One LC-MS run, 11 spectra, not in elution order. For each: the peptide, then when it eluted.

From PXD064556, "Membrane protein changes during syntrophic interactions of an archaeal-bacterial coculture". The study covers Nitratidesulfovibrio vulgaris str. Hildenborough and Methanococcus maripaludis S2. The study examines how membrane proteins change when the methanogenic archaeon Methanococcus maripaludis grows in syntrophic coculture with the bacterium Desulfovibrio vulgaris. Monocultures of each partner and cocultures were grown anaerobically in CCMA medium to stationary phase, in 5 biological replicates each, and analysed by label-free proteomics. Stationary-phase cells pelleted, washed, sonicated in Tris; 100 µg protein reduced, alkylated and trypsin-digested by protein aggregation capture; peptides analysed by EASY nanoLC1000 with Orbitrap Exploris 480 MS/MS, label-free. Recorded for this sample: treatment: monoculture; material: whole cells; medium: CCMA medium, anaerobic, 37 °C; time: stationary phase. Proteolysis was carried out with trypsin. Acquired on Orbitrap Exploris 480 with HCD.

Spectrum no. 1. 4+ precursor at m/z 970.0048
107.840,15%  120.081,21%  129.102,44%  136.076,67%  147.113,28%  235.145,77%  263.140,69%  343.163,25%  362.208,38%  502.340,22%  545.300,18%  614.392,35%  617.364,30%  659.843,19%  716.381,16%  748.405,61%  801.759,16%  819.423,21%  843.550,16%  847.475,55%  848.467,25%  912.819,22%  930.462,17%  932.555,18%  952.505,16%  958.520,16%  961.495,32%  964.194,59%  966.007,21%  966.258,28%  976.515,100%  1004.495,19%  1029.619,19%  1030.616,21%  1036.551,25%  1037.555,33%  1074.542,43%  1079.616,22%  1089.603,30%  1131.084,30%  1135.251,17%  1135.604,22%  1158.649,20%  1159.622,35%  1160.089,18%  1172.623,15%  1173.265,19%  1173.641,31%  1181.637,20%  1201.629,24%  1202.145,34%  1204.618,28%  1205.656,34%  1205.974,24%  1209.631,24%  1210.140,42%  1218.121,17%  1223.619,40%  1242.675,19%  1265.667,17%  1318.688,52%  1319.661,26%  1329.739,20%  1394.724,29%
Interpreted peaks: y1 = 147.113; y4 = 502.340; y5 = 617.364; y6 = 748.405; y7 = 847.475; y8 = 976.515; y9 = 1089.603; y9^2 = 545.300; y10 = 1204.618; y11 = 1318.688; y11^2 = 659.843; y12^2 = 716.381; y22^2 = 1218.121; b2 = 263.140; b3 = 362.208; b8 = 932.555; b9 = 1079.616; b10 = 1242.675; b19^2 = 1074.542; b20^2 = 1131.084; b22^2 = 1223.619; y1-H2O = 129.102; a2 = 235.145; LND internal = 343.163; imm. F = 120.081; imm. Y = 136.076
Possible sequences:
  YVVLDKTLFYAEGGGQKYDIGQLNDIEVMDVQKK (very high, 99%)
RT: 35.9 min

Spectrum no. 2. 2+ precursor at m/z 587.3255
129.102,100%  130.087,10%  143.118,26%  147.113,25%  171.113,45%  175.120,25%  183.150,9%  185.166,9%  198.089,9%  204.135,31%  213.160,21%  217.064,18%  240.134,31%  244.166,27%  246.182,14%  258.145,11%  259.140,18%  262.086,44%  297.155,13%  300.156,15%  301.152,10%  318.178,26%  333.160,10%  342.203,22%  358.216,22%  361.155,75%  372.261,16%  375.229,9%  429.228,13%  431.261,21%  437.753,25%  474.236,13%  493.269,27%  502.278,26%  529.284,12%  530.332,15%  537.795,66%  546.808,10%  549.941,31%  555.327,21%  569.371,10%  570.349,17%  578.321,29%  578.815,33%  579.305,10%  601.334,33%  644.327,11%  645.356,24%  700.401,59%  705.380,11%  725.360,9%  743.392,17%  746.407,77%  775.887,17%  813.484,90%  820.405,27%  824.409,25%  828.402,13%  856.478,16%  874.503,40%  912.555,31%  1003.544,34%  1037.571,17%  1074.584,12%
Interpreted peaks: y1 = 147.113; y2 = 204.135; y3 = 318.178; y4 = 431.261; y5 = 530.332; y6 = 645.356; y7 = 746.407; y8 = 874.503; y8^2 = 437.753; y9 = 1003.544; y9^2 = 502.278; y10 = 1074.584; y10^2 = 537.795; b2 = 171.113; b3 = 300.156; b6 = 644.327; b7 = 743.392; b8 = 856.478; y1-H2O = 129.102; y1-NH3 = 130.087; y3-NH3 = 301.152; y9-H2O^2 = 493.269; y10-NH3^2 = 529.284; a2 = 143.118; precursor-H2O^2 = 578.321; precursor-NH3^2 = 578.815; VL-CO internal = 185.166; VL internal = 213.160; EK-H2O internal = 240.134; EK internal = 258.145
Possible sequences:
  VAEKTDVLNGK (high, 90%)
RT: 9.9 min

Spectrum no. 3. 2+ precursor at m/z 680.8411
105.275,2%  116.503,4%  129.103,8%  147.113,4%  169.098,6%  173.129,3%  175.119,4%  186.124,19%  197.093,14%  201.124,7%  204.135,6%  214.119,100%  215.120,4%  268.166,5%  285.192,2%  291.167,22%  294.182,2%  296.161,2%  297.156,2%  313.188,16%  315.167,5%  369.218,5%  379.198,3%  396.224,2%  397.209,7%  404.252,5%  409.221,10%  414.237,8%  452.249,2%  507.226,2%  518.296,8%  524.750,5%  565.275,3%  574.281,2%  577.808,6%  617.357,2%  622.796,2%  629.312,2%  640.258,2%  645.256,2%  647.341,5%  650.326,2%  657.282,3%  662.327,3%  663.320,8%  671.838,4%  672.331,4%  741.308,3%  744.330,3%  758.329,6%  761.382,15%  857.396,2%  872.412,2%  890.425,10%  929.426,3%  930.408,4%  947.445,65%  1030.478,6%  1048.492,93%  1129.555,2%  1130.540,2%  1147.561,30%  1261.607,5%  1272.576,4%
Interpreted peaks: y1 = 147.113; y2 = 204.135; y3 = 291.167; y4 = 404.252; y5 = 518.296; y6 = 647.341; y7 = 761.382; y8 = 890.425; y9 = 947.445; y10 = 1048.492; y10^2 = 524.750; y11 = 1147.561; y11^2 = 574.281; y12 = 1261.607; b2 = 214.119; b3 = 313.188; b4 = 414.237; y1-H2O = 129.103; y6-H2O^2 = 315.167; y8-H2O = 872.412; y9-H2O = 929.426; y10-H2O = 1030.478; y11-H2O = 1129.555; y11-NH3 = 1130.540; y11-H2O^2 = 565.275; y12-NH3^2 = 622.796; b2-NH3 = 197.093; b3-NH3 = 296.161; b4-H2O = 396.224; b4-NH3 = 397.209; a2 = 186.124; a3 = 285.192; precursor-H2O^2 = 671.838; precursor-NH3^2 = 672.331; VT-CO internal = 173.129; VT internal = 201.124
Possible sequences:
  VNVTGENENISGK (very high, 99%)
RT: 12.9 min

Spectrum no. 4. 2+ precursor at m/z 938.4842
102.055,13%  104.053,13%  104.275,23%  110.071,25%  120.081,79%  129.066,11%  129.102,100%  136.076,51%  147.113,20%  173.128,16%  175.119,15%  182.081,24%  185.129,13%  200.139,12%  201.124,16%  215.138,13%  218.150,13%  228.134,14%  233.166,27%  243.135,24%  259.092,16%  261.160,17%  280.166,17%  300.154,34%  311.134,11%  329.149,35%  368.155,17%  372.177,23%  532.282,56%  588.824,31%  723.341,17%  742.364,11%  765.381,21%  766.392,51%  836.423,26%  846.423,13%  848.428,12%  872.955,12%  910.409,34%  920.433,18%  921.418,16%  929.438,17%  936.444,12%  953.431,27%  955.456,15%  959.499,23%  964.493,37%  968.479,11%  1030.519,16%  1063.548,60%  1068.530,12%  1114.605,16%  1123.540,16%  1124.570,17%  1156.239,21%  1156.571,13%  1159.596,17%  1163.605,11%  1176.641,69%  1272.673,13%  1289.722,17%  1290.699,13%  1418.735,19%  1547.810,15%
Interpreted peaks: y1 = 182.081; y2 = 329.149; b6 = 723.341; b7 = 836.423; b8 = 964.493; b9 = 1063.548; b9^2 = 532.282; b10 = 1176.641; b10^2 = 588.824; b11 = 1289.722; b13 = 1547.810; y14-NH3^2 = 872.955; b10-NH3 = 1159.596; LEE internal = 372.177; imm. E = 102.055; imm. H = 110.071; imm. F = 120.081; imm. Y = 136.076
Possible sequences:
  NQETIHIQVILEEFY (very high, 99%)
RT: 48.9 min

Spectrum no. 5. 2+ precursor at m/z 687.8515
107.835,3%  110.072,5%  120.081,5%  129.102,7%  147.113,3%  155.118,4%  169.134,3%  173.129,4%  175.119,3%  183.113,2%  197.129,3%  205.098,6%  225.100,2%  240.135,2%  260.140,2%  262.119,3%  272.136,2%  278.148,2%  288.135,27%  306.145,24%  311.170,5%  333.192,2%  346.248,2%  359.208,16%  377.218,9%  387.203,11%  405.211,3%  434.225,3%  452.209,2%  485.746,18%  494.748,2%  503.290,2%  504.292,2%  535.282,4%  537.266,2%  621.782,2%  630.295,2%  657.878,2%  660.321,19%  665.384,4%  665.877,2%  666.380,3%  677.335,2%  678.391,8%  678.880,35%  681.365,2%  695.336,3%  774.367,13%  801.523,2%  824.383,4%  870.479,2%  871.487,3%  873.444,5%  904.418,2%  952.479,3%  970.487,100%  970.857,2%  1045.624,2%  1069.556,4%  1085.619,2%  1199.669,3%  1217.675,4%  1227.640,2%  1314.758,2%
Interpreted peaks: y1 = 147.113; y4 = 434.225; y6 = 660.321; y7 = 774.367; y8 = 873.444; y9 = 970.487; y9^2 = 485.746; y10 = 1069.556; y10^2 = 535.282; b2 = 205.098; b3 = 306.145; b4 = 405.211; y1-H2O = 129.102; y9-H2O = 952.479; b3-H2O = 288.135; b4-H2O = 387.203; a3 = 278.148; a4 = 377.218; VP-CO internal = 169.134; VP internal = 197.129; PVN internal = 311.170; PVNPE internal = 537.266; imm. F = 120.081
Possible sequences:
  FGTVPVNPESAEK (very high, 99%)
RT: 20.5 min

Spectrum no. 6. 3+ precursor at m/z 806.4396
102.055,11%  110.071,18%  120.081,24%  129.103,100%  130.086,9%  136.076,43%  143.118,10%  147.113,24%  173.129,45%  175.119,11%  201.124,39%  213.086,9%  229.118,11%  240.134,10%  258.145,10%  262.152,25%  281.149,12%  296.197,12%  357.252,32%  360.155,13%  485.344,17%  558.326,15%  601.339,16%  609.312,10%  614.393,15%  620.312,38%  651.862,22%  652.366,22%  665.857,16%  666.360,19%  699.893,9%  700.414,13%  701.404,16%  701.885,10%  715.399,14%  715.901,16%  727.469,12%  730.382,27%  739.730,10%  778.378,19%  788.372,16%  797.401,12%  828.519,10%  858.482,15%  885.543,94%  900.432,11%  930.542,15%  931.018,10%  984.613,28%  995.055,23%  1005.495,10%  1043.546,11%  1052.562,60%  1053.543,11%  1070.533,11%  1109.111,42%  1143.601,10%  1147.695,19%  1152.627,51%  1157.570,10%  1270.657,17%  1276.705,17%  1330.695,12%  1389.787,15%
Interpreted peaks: y1 = 147.113; y3 = 357.252; y4 = 485.344; y5 = 614.393; y6 = 727.469; y7 = 828.519; y8 = 885.543; y9 = 984.613; y10 = 1147.695; y11 = 1276.705; y12 = 1389.787; y16^2 = 930.542; y17^2 = 995.055; y18^2 = 1052.562; y19^2 = 1109.111; y20^2 = 1152.627; b2 = 201.124; b8 = 900.432; b11 = 1270.657; y1-H2O = 129.103; y1-NH3 = 130.086; y18-H2O^2 = 1043.546; y20-H2O^2 = 1143.601; b3-H2O = 296.197; a2 = 173.129; LD internal = 229.118; EK-H2O internal = 240.134; EK internal = 258.145; imm. E = 102.055; imm. Y = 136.076
Possible sequences:
  LSLDEDNLKLEYVGTIEKPLK (high, 90%)
RT: 31.4 min

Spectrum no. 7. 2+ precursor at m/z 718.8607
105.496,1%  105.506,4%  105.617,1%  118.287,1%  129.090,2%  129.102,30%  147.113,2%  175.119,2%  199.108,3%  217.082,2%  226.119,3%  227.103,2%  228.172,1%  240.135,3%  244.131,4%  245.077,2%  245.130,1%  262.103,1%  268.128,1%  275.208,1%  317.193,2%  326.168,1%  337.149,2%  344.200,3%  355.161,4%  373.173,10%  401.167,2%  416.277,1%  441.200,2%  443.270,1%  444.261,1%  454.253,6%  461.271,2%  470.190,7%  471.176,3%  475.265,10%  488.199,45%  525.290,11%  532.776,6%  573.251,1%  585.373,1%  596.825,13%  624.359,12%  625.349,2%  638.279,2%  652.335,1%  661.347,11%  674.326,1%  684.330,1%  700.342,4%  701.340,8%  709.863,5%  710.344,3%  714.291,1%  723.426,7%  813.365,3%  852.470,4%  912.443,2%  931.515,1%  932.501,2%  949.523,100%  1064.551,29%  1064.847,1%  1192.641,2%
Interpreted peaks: y1 = 175.119; y3 = 317.193; y4 = 454.253; y5 = 525.290; y6 = 624.359; y7 = 723.426; y8 = 852.470; y9 = 949.523; y9^2 = 475.265; y10 = 1064.551; y10^2 = 532.776; y11 = 1192.641; y11^2 = 596.825; y12^2 = 661.347; b2 = 245.077; b3 = 373.173; b4 = 488.199; b6 = 714.291; b7 = 813.365; y9-H2O = 931.515; y9-NH3 = 932.501; b3-H2O = 355.161; b4-H2O = 470.190; b4-NH3 = 471.176; a2 = 217.082; precursor-H2O^2 = 709.863; precursor-NH3^2 = 710.344; PE-CO internal = 199.108; PE internal = 227.103; KD internal = 244.131; DPEV internal = 441.200
Possible sequences:
  DEKDPEVVAHAAR (very high, 99%)
RT: 8.8 min

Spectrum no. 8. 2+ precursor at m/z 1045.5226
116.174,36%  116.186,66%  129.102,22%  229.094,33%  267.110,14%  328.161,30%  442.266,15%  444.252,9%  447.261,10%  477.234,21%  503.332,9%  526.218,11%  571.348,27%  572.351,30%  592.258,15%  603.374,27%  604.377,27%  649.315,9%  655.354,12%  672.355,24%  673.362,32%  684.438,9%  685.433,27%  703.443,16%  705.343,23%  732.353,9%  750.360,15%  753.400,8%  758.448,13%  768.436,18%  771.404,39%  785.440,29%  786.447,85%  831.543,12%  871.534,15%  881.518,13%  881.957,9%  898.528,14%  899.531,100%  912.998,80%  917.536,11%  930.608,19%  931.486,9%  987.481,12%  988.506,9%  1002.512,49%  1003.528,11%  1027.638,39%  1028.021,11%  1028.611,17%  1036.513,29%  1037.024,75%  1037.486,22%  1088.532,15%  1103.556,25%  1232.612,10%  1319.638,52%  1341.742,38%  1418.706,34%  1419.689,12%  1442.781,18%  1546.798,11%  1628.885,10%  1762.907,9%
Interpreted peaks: y4 = 477.234; y5 = 592.258; y6 = 705.343; y9 = 1002.512; y10 = 1103.556; y11 = 1232.612; y12 = 1319.638; y13 = 1418.706; y14 = 1546.798; y17^2 = 931.486; y18^2 = 988.506; b2 = 229.094; b3 = 328.161; b7 = 771.404; b9 = 987.481; b10 = 1088.532; y1-H2O = 129.102; b5-H2O = 526.218; b7-H2O = 753.400; precursor-H2O^2 = 1036.513
Possible sequences:
  NNVSEKVSETPSILDNSEK (very high, 99%)
Probably co-isolated: EHPVWTPEVKQDVVTQAK, charge 2, m/z 1046.05; its peaks: b2 = 267.110; y4 = 447.261; b5 = 649.315; b6 = 750.360; y12 = 1341.742; y13 = 1442.781
RT: 20.7 min

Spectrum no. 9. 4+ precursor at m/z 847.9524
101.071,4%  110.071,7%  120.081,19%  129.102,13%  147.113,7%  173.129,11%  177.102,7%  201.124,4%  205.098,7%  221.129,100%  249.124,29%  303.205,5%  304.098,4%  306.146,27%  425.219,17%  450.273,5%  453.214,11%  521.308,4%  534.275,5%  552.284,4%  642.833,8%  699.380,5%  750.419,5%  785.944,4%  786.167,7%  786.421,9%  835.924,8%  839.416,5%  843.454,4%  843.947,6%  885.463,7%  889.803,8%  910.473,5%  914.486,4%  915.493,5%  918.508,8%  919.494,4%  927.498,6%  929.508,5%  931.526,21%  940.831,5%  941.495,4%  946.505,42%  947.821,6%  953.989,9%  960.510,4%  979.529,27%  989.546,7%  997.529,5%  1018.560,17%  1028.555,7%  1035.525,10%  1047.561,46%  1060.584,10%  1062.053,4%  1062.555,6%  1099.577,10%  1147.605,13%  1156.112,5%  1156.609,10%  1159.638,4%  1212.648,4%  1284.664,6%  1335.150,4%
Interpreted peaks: y1 = 147.113; y3 = 303.205; y4 = 450.273; y5 = 521.308; y9 = 931.526; y10 = 1018.560; y11 = 1147.605; y12 = 1284.664; y12^2 = 642.833; y13^2 = 699.380; y16^2 = 835.924; y17^2 = 885.463; y18^2 = 953.989; y19^2 = 1035.525; y20^2 = 1099.577; y21^2 = 1156.112; y22^2 = 1212.648; y24^3 = 889.803; y25^3 = 927.498; y26^3 = 946.505; y27^3 = 979.529; y28^3 = 1028.555; y29^3 = 1047.561; b2 = 249.124; b3 = 306.146; b4 = 453.214; b5 = 552.284; y1-H2O = 129.102; b5-H2O = 534.275; a2 = 221.129; a4 = 425.219; precursor-H2O^4 = 843.454; FG-CO internal = 177.102; FG internal = 205.098; imm. H = 110.071; imm. F = 120.081; y21^2+i = 1156.609
Possible sequences:
  TFGFVGLNELLKYHVGSELHESPEALAFGVK (very high, 99%)
Probably co-isolated: DMGMTVAAGMAIQVTAK, charge 2, m/z 847.92; its peaks: b3 = 304.098; y9 = 918.508; y10 = 989.546; y11 = 1060.584
RT: 43.1 min

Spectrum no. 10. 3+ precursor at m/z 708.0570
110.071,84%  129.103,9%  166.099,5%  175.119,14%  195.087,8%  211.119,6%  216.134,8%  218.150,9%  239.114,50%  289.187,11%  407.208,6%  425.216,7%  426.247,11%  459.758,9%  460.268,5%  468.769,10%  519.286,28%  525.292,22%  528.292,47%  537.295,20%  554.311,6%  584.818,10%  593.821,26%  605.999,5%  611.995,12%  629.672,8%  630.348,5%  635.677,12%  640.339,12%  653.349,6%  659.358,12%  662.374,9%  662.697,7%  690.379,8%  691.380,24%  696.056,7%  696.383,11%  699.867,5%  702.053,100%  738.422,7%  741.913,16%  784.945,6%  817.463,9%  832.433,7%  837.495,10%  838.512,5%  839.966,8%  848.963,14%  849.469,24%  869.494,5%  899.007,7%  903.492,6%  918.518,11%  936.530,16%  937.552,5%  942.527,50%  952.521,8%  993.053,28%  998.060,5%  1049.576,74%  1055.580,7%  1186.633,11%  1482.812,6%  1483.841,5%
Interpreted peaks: y2 = 218.150; y3 = 289.187; y4 = 426.247; y5 = 554.311; y7 = 738.422; y8 = 837.495; y9 = 952.521; y10 = 1049.576; y10^2 = 525.292; y11 = 1186.633; y11^2 = 593.821; y14 = 1482.812; y14^2 = 741.913; y16^2 = 849.469; y17^2 = 899.007; y18^2 = 942.527; y19^2 = 993.053; y19^3 = 662.374; b2 = 239.114; b4 = 425.216; b6 = 640.339; b9 = 936.530; b9^2 = 468.769; b10^2 = 537.295; b16^2 = 848.963; y1-H2O = 129.103; y11-H2O^2 = 584.818; b4-H2O = 407.208; b9-H2O = 918.518; b9-H2O^2 = 459.758; b10-H2O = 1055.580; b10-H2O^2 = 528.292; b16-H2O^2 = 839.966; a2 = 211.119; precursor-H2O^3 = 702.053; SK internal = 216.134; imm. H = 110.071
Possible sequences:
  HTSVSKPAKHPDVALQHAAK (very high, 99%)
RT: 7.5 min

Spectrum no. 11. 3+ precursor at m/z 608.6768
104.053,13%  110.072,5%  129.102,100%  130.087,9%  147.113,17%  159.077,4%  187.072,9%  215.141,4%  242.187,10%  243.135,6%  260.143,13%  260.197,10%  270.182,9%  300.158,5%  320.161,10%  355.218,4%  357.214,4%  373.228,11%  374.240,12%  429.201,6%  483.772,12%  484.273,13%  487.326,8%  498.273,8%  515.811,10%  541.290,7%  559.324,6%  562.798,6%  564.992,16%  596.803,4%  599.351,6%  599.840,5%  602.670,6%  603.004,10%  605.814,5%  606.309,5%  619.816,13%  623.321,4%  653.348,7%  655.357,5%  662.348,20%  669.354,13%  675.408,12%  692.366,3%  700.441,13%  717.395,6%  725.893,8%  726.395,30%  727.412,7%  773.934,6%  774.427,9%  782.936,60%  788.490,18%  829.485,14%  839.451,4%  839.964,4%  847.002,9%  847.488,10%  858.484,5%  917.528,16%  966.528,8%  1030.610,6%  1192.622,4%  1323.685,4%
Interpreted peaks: y1 = 147.113; y2 = 260.197; y3 = 374.240; y4 = 487.326; y6 = 700.441; y7 = 829.485; y8 = 966.528; y8^2 = 483.772; y9^2 = 541.290; y10^2 = 605.814; y11 = 1323.685; y11^2 = 662.348; y12^2 = 726.395; y13^2 = 782.936; y14^2 = 847.002; y14^3 = 564.992; b2 = 260.143; b3 = 373.228; b7 = 858.484; b8^2 = 498.273; b9^2 = 562.798; b10^2 = 619.816; b11^2 = 669.354; b12^2 = 725.893; b14^2 = 839.451; y1-H2O = 129.102; y1-NH3 = 130.087; y2-H2O = 242.187; y3-NH3 = 357.214; y10-H2O^2 = 596.803; y11-H2O^2 = 653.348; y12-H2O^2 = 717.395; y13-H2O^2 = 773.934; y13-NH3^2 = 774.427; b3-H2O = 355.218; precursor-H2O^3 = 602.670; precursor-NH3^3 = 603.004; IE-CO internal = 215.141; IE internal = 243.135; imm. M = 104.053; imm. H = 110.072; y8^2+i = 484.273
Possible sequences:
  MKLKIEDHENVLNLK (very high, 99%)
RT: 22.4 min